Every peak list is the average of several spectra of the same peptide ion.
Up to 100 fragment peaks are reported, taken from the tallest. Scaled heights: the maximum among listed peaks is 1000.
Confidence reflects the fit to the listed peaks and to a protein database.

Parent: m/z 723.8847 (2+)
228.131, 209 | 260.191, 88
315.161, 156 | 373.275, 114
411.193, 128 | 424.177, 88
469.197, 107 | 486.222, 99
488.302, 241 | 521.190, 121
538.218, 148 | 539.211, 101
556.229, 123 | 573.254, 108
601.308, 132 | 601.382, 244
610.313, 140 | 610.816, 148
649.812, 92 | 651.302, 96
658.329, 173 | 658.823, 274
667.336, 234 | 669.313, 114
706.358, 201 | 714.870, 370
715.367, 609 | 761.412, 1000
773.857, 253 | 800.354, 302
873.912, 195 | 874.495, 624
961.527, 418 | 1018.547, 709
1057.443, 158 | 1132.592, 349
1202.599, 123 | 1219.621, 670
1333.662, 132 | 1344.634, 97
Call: INSNGSIC(+57.02)LDILK [near certain, 99%]
PTMs: carbamidomethylation on C8; Elemental formula: C61H107N17O21S; Calculated mass: 1445.7548 Da; Order not shown by the fragments: L12-K13
Interpreted peaks:
228.131: b2
260.191: y2
315.161: b3
373.275: y3
411.193: b4-H2O
469.197: b5-NH3
486.222: b5
488.302: y4
556.229: b6-NH3
573.254: b6
601.308: y11-H2O(2+)
601.382: y5
610.313: y11(2+)
610.816: y11(2+) 13C
658.329: y12-H2O(2+)
658.823: y12-NH3(2+)
667.336: y12(2+)
669.313: b7-NH3
714.870: parent-H2O(2+)
715.367: parent-NH3(2+)
761.412: y6
874.495: y7
961.527: y8
1018.547: y9
1057.443: b10-NH3
1132.592: y10
1202.599: y11-NH3
1219.621: y11
1333.662: y12

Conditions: The sample comes from Zea mays. For these spectra the fragmentation method was CID.